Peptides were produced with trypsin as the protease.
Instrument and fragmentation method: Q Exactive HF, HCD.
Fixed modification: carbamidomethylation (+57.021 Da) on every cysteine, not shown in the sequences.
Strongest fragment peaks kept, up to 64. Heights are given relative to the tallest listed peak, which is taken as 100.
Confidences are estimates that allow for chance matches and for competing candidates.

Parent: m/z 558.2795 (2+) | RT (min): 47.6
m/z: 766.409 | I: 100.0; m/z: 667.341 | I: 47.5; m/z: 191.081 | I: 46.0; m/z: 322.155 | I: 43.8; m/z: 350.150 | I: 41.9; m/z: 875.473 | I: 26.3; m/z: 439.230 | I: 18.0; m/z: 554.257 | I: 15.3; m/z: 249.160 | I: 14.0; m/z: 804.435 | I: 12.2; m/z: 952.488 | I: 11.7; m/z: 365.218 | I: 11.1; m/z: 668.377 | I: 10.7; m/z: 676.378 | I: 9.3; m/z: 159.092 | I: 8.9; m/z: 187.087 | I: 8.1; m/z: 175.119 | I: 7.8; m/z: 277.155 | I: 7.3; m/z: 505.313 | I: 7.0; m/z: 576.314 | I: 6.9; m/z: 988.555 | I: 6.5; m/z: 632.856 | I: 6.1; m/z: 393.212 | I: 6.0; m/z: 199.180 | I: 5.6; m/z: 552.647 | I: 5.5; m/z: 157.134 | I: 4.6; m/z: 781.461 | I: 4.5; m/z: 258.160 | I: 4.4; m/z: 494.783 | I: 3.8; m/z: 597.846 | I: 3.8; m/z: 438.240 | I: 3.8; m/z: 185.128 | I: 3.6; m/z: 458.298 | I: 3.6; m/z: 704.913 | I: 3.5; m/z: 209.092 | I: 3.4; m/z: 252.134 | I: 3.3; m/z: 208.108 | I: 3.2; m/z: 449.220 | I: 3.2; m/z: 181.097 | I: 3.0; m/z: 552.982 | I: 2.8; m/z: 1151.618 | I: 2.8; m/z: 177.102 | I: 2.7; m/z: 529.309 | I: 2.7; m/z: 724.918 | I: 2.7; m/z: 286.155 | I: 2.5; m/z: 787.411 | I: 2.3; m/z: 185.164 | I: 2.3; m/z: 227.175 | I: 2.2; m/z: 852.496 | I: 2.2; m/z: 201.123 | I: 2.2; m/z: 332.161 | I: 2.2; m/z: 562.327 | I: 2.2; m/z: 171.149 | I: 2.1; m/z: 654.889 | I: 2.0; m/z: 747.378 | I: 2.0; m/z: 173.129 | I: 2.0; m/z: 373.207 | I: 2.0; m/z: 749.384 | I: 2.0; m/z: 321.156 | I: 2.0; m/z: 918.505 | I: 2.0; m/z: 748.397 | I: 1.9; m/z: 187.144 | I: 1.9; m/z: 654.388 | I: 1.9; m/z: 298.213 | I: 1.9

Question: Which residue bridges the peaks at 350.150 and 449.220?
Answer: Measured gap 99.070 versus residue mass 99.068: a match to valine (V).

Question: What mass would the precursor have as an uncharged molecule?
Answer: The neutral mass is 1114.544 Da, from (m/z − 1.00728) × 2.

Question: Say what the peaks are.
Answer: 175.12 is y1 +R, 439.23 is y3 +TY, 554.26 is y4 +D, 667.34 is y5 +L, 766.41 is y6 +V, 952.49 is y7 +W, 350.15 is b2 +YW, 449.22 is b3 +V, 321.16 is y2-NH3, 748.40 is y6-H2O, 749.38 is y6-NH3, 322.16 is a2, 258.16 is WV-CO internal, 286.16 is WV internal, 159.09 is W immonium

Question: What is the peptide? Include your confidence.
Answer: YWVLDTYR 0.99